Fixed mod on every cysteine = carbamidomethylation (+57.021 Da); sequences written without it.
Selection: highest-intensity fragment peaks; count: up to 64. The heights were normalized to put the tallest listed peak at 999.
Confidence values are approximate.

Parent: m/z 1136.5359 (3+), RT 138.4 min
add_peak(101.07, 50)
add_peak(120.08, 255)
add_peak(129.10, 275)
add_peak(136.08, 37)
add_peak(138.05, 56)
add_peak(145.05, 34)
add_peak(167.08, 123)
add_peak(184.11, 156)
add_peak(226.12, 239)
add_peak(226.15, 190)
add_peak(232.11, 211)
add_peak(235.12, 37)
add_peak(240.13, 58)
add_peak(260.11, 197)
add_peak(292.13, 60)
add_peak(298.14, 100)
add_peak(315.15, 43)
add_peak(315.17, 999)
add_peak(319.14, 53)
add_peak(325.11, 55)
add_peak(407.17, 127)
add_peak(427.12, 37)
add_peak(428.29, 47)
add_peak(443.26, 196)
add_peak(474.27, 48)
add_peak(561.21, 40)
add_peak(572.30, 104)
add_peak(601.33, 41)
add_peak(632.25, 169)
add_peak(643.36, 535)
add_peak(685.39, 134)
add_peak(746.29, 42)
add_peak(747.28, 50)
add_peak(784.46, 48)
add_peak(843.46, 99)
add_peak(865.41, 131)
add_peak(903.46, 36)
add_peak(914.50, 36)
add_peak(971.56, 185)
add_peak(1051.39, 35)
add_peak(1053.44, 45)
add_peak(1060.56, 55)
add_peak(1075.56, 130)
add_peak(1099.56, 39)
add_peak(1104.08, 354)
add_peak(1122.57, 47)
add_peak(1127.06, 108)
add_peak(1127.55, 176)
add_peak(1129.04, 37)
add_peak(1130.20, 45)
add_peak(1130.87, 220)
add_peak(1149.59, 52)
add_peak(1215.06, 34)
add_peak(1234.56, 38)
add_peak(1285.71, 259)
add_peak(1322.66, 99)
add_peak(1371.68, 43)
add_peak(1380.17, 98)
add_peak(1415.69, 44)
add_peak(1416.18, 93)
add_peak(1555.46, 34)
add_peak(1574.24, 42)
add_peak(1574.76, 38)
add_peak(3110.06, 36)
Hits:
#1 QMFGNADMN[Deamidated]TFPTFKFEDPKFEVIEKPQA (0.90)
Molecular formula: C156H227N35O47S2
Calculated monoisotopic mass: 3406.5890 Da
Source protein: ATP synthase peripheral stalk subunit F6, mitochondrial (ATP5PF, P18859)
Taxon: Homo sapiens
Observed mass: 3406.586 Da
Order not shown by the fragments: Q1-M2, G4-N5, M8-F11, P12-D18, P19-K20, F21-E22, P27-A29
Fragment assignments: 101.07 = a1, 120.08 = imm(F), 226.12 = internal-PQ, 226.15 = internal-PK, 232.11 = a2, 260.11 = b2, 298.14 = y3-NH3, 315.17 = y3, 319.14 = internal-FGN, 407.17 = b3, 443.26 = y4, 474.27 = internal-PTFK, 561.21 = b5-NH3, 572.30 = y5, 601.33 = internal-PKFEV, 632.25 = b6-NH3, 643.36 = y11²⁺, 685.39 = y6, 746.29 = b7-H2O, 747.28 = b7-NH3, 784.46 = y7, 1053.44 = b18-NH3²⁺, 1060.56 = y9, 1075.56 = y18²⁺, 1130.87 = precursor-NH3³⁺, 1285.71 = y11, 1322.66 = y22²⁺, 1380.17 = y23²⁺, 1415.69 = y24²⁺, 1416.18 = y24²⁺+i, 1574.76 = y27²⁺

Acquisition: Sample from Homo sapiens. Experimental condition: method: strong cation exchange fractionation; extract: strong cation exchange peptide fraction; fraction: SCX fraction X. Method used for fragmentation: HCD.